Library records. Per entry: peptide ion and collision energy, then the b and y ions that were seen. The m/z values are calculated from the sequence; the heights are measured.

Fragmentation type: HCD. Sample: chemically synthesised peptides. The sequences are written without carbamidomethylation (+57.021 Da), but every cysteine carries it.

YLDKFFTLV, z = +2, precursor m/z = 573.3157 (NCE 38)
(118.086,100) [y(1)+]
(231.170,66) [y(2)+]
(667.345,63) [b(5)+]
(277.155,58) [b(2)+]
(392.182,29) [b(3)+]
(814.413,29) [b(6)+]
(915.461,29) [b(7)+]
(520.277,25) [b(4)+]
(869.477,9) [y(7)+]

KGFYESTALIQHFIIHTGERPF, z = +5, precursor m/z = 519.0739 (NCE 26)
(593.662,100) [y(15)+++]
(496.255,89) [b(4)+]
(569.982,66) [y(14)+++]
(627.344,50) [y(16)+++]
(656.355,48) [y(17)+++]
(625.298,35) [b(5)+]
(532.288,33) [y(13)+++]
(677.357,30) [y(11)++]
(508.261,27) [b(13)+++]
(166.086,20) [y(1)+]
(706.352,18) [y(6)+]
(741.386,14) [y(12)++]
(605.304,14) [y(5)+]
(608.827,13) [y(10)++]
(797.928,12) [y(13)++]
(422.209,11) [y(7)++]
(712.330,10) [b(6)+]
(333.192,10) [b(3)+]
(813.378,8) [b(7)+]
(535.293,7) [y(9)++]
(494.593,6) [y(12)+++]
(854.470,6) [y(14)++]
(313.153,5) [b(5)++]
(889.989,5) [y(15)++]
(843.411,4) [y(7)+]
(478.751,4) [y(8)++]
(451.907,4) [y(11)+++]
(353.680,4) [y(6)++]
(884.415,3) [b(8)+]
(499.253,3) [b(9)++]
(459.238,3) [b(12)+++]
(956.495,2) [y(8)+]
(699.369,2) [y(18)+++]
(263.139,2) [y(2)+]
(356.669,2) [b(6)++]
(548.283,2) [y(4)+]
(419.240,2) [y(3)+]
(186.124,1) [b(2)+]

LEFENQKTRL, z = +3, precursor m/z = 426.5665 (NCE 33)
(759.447,100) [y(6)+]
(518.283,91) [y(8)++]
(517.346,84) [y(4)+]
(389.251,83) [y(3)+]
(888.490,51) [y(7)+]
(645.404,47) [y(5)+]
(573.799,47) [b(9)++]
(380.227,44) [y(6)++]
(444.749,38) [y(7)++]
(243.134,31) [b(2)+]
(582.804,29) [y(9)++]
(288.203,26) [y(2)+]
(323.206,5) [y(5)++]
(132.102,4) [y(1)+]
(259.176,3) [y(4)++]
(1035.558,2) [y(8)+]
(390.202,1) [b(3)+]

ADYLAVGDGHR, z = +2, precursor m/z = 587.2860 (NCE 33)
(711.353,100) [y(7)+]
(541.248,61) [y(5)+]
(640.316,58) [y(6)+]
(350.135,47) [b(3)+]
(369.199,42) [y(3)+]
(824.437,28) [y(8)+]
(463.219,15) [b(4)+]
(175.119,14) [y(1)+]
(534.256,11) [b(5)+]
(187.071,7) [b(2)+]
(484.226,6) [y(4)+]
(987.501,6) [y(9)+]
(412.722,4) [y(8)++]
(356.180,3) [y(7)++]
(320.662,2) [y(6)++]
(312.178,2) [y(2)+]
(494.254,1) [y(9)++]
(633.324,1) [b(6)+]
(862.394,1) [b(9)+]